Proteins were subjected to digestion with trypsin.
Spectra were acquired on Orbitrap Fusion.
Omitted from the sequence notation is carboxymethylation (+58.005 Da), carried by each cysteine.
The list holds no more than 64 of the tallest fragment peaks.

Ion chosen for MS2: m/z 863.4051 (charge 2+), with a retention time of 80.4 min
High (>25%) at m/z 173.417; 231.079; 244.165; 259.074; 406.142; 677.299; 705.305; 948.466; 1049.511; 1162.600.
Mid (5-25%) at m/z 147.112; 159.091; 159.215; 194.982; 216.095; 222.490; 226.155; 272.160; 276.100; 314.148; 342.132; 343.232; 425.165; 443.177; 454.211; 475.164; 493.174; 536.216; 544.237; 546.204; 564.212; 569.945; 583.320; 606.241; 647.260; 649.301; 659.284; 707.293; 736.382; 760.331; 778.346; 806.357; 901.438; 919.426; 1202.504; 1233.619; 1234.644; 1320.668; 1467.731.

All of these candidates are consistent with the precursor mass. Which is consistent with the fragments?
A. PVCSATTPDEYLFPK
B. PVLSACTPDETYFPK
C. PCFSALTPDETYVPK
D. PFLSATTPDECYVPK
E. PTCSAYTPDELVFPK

C. b and y ions matched in the spectrum: 2 for A, 2 for B, 16 for C, 3 for D and 2 for E.

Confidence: 0.99
Peaks accounted for: 147.112 (y1); 226.155 (y2-H2O); 231.079 (a2); 244.165 (y2); 259.074 (b2); 272.160 (SAL internal); 343.232 (y3); 406.142 (b3); 443.177 (TPDE internal); 475.164 (b4-H2O); 493.174 (b4); 536.216 (a5); 546.204 (b5-H2O); 564.212 (b5); 606.241 (PDETY internal); 649.301 (a6); 659.284 (b6-H2O); 677.299 (b6); 705.305 (PDETYV internal); 736.382 (y6); 760.331 (b7-H2O); 778.346 (b7); 806.357 (y14-NH3 2+); 948.466 (y8); 1049.511 (y9); 1162.600 (y10); 1202.504 (b11-H2O); 1233.619 (y11); 1320.668 (y12); 1467.731 (y13)